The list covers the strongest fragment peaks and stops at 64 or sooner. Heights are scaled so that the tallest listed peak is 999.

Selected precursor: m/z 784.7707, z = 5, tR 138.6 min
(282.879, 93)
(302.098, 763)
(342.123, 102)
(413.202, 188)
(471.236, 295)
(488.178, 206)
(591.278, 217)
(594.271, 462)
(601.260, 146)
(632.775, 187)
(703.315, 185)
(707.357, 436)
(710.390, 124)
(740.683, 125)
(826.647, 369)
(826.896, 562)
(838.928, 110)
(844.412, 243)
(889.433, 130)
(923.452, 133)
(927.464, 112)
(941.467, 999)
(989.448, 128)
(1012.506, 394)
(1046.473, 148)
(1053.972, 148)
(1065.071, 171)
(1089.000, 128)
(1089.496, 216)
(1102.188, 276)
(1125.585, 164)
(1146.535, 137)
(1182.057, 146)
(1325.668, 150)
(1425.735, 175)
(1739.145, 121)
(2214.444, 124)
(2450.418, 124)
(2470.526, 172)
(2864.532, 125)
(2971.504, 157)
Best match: GFGEDLPSVENEVEEHNIFHSEVEALAPHISTSGDK (confidence 60%)
Observed mass: 3918.817 Da
Peaks accounted for:
(282.879, 93) "n/a"
(302.098, 763) "int(GED)"
(342.123, 102) "n/a"
(413.202, 188) "int(DLPS)"
(471.236, 295) "y9^2"
(488.178, 206) "b5-H2O"
(591.278, 217) "n/a"
(594.271, 462) "y6"
(601.260, 146) "b6-H2O"
(632.775, 187) "n/a"
(703.315, 185) "n/a"
(707.357, 436) "y7"
(710.390, 124) "n/a"
(740.683, 125) "n/a"
(826.647, 369) "n/a"
(826.896, 562) "n/a"
(838.928, 110) "n/a"
(844.412, 243) "y8"
(889.433, 130) "y17^2"
(923.452, 133) "y9-H2O"
(927.464, 112) "n/a"
(941.467, 999) "y9"
(989.448, 128) "b18-H2O^2"
(1012.506, 394) "y10"
(1046.473, 148) "n/a"
(1053.972, 148) "n/a"
(1065.071, 171) "n/a"
(1089.000, 128) "n/a"
(1089.496, 216) "n/a"
(1102.188, 276) "n/a"
(1125.585, 164) "y11"
(1146.535, 137) "n/a"
(1182.057, 146) "n/a"
(1325.668, 150) "y13"
(1425.735, 175) "n/a"
(1739.145, 121) "n/a"
(2214.444, 124) "n/a"
(2450.418, 124) "n/a"
(2470.526, 172) "n/a"
(2864.532, 125) "n/a"
(2971.504, 157) "n/a"

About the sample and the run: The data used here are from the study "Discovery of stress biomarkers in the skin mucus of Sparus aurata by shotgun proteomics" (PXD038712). In terms of species, the sample is from Sparus aurata. Sample details: material: skin mucus; treatment: hypoxia. The protease used was trypsin. Instrument of acquisition: Q Exactive.